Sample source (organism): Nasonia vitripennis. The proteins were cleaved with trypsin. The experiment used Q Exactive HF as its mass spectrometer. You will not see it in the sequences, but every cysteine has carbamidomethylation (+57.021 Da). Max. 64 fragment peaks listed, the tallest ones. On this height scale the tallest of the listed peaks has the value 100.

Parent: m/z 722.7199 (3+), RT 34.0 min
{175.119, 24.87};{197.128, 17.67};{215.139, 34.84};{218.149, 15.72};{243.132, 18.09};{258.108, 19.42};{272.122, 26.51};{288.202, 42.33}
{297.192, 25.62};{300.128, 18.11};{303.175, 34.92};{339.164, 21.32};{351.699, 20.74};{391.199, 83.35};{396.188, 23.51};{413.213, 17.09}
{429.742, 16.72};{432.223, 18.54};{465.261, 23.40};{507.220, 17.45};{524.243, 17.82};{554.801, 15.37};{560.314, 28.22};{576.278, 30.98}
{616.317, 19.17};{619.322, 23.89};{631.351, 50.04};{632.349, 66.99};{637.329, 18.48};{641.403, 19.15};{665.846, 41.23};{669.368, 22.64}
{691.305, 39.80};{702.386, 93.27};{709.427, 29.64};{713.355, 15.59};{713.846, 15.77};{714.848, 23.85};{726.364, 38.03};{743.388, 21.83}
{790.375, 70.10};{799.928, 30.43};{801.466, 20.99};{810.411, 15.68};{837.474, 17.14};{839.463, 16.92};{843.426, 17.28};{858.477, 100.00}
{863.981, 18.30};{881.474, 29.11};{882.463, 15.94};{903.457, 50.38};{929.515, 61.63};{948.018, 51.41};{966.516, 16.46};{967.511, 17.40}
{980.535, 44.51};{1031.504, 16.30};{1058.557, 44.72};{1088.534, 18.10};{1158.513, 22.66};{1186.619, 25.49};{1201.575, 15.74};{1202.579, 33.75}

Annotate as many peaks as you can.
y1: 175.119
IE-28 internal: 215.139
IE internal: 243.132
QE internal: 258.108
b3: 272.122
PAK internal: 297.192
y2: 303.175
y6^2: 351.699
y8^2: 429.742
y3: 432.223
y9^2: 465.261
b11^2: 554.801
y4: 560.314
b12^2: 619.322
y5: 631.351
y18^3: 632.349
y6: 702.386
y14^2: 743.388
y15^2: 799.928
y7: 801.466
y8: 858.477
y16^2: 863.981
b9: 881.474
y9: 929.515
y18^2: 948.018
b10: 980.535
y10: 1058.557
y11: 1186.619

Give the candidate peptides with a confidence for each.
1) AAEPAKIEAVQEAGVAAKEQR | very strong